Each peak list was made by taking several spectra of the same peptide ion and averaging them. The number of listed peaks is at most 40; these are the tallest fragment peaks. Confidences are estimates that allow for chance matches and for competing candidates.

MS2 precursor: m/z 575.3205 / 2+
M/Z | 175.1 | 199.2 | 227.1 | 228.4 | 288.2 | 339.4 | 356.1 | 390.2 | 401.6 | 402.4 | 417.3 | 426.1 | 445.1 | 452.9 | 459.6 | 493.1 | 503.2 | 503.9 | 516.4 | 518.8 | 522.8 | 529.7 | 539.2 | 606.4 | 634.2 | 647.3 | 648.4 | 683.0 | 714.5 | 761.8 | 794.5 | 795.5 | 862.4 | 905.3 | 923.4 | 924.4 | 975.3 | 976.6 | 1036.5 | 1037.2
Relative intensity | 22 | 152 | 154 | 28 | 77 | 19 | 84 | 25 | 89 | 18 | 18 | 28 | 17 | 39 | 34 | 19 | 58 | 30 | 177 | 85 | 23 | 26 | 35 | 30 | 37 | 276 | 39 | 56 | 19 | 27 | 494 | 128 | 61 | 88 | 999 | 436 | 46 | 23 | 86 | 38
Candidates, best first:
- ILEFMDILR, probability 0.99
Elemental formula: C53H88N12O14S
Calculated monoisotopic mass: 1148.6264 Da
Source protein: Nucleoporin nup186 (nup186, P78847)
Position in protein: 1190-1198
Species: Schizosaccharomyces pombe
Fragment ions: 175.1 is y1+ | 199.2 is a2+ | 227.1 is b2+ | 288.2 is y2+ | 356.1 is b3+ | 503.2 is b4+ | 516.4 is y4+ | 518.8 is y8++ | 634.2 is b5+ | 647.3 is y5+ | 648.4 is y5+ 13C | 794.5 is y6+ | 795.5 is y6+ 13C | 862.4 is b7+ | 923.4 is y7+ | 924.4 is y7+ 13C | 1036.5 is y8+

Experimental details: Source species: Schizosaccharomyces pombe. Frag. method: CID. Expect fragment mass errors of up to 0.5 m/z.